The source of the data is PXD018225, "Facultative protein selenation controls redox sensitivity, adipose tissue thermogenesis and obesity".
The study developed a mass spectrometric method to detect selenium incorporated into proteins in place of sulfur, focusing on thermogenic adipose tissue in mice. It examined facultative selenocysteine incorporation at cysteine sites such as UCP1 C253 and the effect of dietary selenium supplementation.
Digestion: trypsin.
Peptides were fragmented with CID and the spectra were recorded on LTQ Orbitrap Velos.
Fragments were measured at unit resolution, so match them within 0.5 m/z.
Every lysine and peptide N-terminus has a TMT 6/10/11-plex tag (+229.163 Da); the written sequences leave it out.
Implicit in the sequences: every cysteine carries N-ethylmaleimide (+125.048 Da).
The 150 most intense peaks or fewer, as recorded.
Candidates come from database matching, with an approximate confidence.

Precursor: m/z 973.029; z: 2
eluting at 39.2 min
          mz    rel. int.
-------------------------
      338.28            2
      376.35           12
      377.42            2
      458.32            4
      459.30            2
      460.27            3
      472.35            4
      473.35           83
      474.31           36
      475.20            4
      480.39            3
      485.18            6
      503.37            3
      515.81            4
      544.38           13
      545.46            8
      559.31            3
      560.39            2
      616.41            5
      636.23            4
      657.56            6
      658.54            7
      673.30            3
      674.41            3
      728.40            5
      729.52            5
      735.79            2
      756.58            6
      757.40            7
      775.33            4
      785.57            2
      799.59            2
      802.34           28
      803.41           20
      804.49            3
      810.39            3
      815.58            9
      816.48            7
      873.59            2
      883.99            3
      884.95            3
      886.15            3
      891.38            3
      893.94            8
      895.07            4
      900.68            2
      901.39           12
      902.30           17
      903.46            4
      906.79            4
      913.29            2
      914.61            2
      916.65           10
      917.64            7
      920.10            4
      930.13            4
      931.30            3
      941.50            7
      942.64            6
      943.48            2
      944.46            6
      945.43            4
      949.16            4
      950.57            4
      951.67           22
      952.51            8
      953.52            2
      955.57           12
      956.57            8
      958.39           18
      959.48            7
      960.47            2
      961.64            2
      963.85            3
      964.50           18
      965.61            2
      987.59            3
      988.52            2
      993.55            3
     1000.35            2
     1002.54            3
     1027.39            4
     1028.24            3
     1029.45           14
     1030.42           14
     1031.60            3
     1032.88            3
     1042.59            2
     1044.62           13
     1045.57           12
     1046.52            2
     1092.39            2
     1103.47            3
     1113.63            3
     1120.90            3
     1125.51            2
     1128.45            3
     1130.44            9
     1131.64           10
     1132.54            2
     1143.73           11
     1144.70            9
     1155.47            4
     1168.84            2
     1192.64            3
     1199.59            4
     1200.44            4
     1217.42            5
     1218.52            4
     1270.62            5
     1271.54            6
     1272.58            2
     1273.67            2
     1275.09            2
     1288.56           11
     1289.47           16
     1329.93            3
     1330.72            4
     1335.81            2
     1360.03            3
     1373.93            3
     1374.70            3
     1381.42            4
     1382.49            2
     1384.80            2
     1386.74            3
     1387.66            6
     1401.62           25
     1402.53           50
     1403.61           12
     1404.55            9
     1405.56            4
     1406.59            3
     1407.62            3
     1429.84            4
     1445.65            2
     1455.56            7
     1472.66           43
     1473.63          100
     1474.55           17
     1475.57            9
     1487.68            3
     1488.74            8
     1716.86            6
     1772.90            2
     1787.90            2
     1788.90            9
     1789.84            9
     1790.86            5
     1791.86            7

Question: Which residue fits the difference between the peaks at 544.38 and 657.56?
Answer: The two peaks differ by 113.18; this matches leucine or isoleucine (L/I), residue mass 113.08.

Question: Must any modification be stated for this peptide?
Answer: Nope.

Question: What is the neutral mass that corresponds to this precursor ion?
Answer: 1944.043 Da, which is the difference m/z − 1.00728 multiplied by 2.

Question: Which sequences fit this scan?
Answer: CTGGEVGATSALAPK
Chance of being right: 0.99
Other candidates: none in contention

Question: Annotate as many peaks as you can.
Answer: y1 376.35 | y2 473.35 | y3 544.38 | y4 657.56 | y5 728.40 | y6 815.58 | y7 916.65 | y8 987.59 | y9 1044.62 | y10 1143.73 | y13 1386.74 | b1 458.32 | b2 559.31 | b3 616.41 | b4 673.30 | b5 802.34 | b6 901.39 | b7 958.39 | b8 1029.45 | b9 1130.44 | b11 1288.56 | b12 1401.62 | b13 1472.66 | b10-H2O 1199.59 | b11-H2O 1270.62 | y1+i 377.42 | y2+i 474.31 | y7+i 917.64 | b7+i 959.48 | y8+i 988.52 | y10+i 1144.70 | b10-H2O+i 1200.44

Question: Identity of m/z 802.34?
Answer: Peak m/z 802.34 -> b5: the first 5 residues (CTGGE), charge 1+.

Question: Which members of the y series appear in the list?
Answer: y1, y2, y3, y4, y5, y6, y7, y8, y9, y10 and y13.

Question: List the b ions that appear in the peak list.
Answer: b1, b2, b3, b4, b5, b6, b7, b8, b9, b11, b12 and b13.